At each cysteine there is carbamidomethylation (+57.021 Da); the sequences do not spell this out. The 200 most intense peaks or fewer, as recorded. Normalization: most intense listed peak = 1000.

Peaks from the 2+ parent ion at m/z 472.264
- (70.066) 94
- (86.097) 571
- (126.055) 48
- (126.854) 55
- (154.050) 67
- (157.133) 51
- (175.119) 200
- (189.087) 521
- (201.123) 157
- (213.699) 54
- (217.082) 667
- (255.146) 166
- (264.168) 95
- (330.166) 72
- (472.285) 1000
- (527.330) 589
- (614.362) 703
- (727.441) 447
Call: SEISPAALR
Confidence: very strong
Formula: C40H70N12O14
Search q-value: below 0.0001
Order taken from the database: S1-E2, P5-L8
Peak identities: 70.066 = imm P | 86.097 = imm L/I | 175.119 = y1 | 189.087 = a2 | 201.123 = int(IS) | 217.082 = b2 | 264.168 = y5++ | 330.166 = b3 | 527.330 = y5 | 614.362 = y6 | 727.441 = y7

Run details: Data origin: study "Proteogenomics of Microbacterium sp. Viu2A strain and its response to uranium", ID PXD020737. Biological source: Microbacterium sp. Sample details: strain: Viu2A. Digested with trypsin. Spectrometer: Q Exactive HF.